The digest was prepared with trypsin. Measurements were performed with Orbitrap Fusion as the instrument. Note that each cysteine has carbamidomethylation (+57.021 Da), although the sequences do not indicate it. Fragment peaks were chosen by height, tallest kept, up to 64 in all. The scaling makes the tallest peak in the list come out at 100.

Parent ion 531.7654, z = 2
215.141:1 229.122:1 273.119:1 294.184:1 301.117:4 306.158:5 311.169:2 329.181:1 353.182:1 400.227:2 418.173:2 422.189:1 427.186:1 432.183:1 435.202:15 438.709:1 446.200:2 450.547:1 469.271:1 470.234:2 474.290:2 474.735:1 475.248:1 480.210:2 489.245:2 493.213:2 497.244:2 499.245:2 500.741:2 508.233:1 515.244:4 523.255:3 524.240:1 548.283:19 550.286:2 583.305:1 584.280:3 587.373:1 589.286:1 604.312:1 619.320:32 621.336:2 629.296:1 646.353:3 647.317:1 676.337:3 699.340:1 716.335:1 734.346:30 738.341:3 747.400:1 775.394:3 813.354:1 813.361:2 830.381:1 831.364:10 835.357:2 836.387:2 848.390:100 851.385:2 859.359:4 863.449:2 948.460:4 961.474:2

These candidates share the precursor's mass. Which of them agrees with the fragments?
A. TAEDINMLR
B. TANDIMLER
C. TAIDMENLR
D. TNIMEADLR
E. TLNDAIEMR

Answer E: TLNDAIEMR. Totals of matched b and y ions: 1 for A, 3 for B, 1 for C, 3 for D and 9 for E.

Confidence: 99%
Peak annotations:
ion	m/z
y2	306.16
b3-H2O	311.17
b3	329.18
y3-NH3	418.17
y3	435.20
b5	515.24
parent-NH3++	523.26
y4	548.28
y5	619.32
y6-H2O	716.34
y6	734.35
y7-H2O	830.38
y7-NH3	831.36
y7	848.39
y8	961.47